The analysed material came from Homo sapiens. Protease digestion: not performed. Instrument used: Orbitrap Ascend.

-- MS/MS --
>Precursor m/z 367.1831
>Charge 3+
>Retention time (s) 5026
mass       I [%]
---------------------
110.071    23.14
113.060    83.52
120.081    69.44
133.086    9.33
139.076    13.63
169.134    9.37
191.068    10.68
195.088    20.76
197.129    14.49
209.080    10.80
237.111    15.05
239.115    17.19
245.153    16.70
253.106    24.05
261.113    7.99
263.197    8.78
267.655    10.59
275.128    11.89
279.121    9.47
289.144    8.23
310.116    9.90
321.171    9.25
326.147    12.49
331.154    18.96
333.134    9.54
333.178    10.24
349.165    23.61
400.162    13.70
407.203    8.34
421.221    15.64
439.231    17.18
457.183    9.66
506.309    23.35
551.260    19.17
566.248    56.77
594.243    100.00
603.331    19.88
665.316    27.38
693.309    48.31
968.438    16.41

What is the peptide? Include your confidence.
GHDFHVFQI (confident, 98%)

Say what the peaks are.
195.088 is b2, 310.116 is b3, 457.183 is b4, 594.243 is b5, 693.309 is b6, 968.438 is b8, 566.248 is a5, 665.316 is a6, 400.162 is int(HDF), 110.071 is imm. H, 120.081 is imm. F

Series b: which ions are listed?
b2, b3, b4, b5, b6 and b8.

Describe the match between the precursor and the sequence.
The m/z calculates to 367.1822, so the error is +2.5 ppm.